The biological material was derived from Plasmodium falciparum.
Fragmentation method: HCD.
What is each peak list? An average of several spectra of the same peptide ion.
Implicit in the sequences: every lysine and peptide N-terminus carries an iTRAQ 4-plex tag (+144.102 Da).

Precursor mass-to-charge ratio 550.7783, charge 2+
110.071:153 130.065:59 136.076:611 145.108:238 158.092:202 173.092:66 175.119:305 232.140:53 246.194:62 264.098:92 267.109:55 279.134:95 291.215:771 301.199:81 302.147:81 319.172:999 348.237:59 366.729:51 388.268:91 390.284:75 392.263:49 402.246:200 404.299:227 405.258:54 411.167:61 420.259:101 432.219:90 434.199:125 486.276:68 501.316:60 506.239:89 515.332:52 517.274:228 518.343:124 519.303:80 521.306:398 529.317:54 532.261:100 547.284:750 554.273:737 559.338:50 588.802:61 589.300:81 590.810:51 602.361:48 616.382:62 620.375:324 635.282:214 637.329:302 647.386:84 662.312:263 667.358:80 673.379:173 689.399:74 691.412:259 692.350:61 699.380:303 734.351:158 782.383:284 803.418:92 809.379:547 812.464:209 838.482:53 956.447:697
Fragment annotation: 175.119 y1 +R, 232.140 y2 +G, 319.172 y3 +S, 434.199 y4 +D, 547.284 y5 +I, 662.312 y6 +D, 809.379 y7 +F, 554.273 b3 +FFD, 667.358 b4 +I, 782.383 b5 +D, 158.092 y1-NH3, 302.147 y3-NH3, 145.108 tag ion
First choice: FFDIDSGR
Match confidence: very strong
Mods: only the fixed ones | Chemical formula: C47[13C]3H73N12[15N]O15 | Cleavages seen: 7 of 7 | Stretches of unproven order: none